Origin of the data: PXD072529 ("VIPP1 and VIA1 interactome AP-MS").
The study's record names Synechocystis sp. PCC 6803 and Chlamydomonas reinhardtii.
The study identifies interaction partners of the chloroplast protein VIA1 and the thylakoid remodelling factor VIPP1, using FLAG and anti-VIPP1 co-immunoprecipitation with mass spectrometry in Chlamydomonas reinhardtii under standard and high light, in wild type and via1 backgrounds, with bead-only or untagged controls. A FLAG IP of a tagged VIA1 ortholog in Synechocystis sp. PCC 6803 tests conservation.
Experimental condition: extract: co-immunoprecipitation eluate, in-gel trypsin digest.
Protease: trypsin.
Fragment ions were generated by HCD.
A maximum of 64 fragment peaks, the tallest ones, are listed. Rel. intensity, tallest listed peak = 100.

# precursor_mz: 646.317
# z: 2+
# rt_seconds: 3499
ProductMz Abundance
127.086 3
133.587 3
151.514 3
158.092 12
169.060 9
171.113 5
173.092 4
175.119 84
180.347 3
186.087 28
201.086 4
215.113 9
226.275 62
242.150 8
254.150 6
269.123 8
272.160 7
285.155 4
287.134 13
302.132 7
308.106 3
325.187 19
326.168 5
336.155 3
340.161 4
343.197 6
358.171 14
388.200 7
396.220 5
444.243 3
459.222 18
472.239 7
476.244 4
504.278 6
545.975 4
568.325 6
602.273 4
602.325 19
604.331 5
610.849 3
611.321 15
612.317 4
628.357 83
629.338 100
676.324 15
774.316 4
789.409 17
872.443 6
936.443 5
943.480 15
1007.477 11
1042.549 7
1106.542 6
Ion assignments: 175.119 -> y1+; 504.278 -> y4+; 676.324 -> y6+; 789.409 -> y7+; 936.443 -> y8+; 1007.477 -> y9+; 1106.542 -> y10+; 186.087 -> b2+; 285.155 -> b3+; 602.273 -> y5-NH3+; 872.443 -> y8-CH4SO+; 943.480 -> y9-CH4SO+; 1042.549 -> y10-CH4SO+; 169.060 -> b2-NH3+; 158.092 -> a2+
Match: GQVAM[+15.9949]LGDELSR
How sure: very strong, 99%
Also possible: n/a
Modifications: oxidation on M5 | Bonds covered: 7 of 11 | Protein match: Uncharacterized protein (CHLRE_18g749797v5, A0A2K3CNK3) | Stretches of unproven order: G1-Q2, G7-D8, E9-S11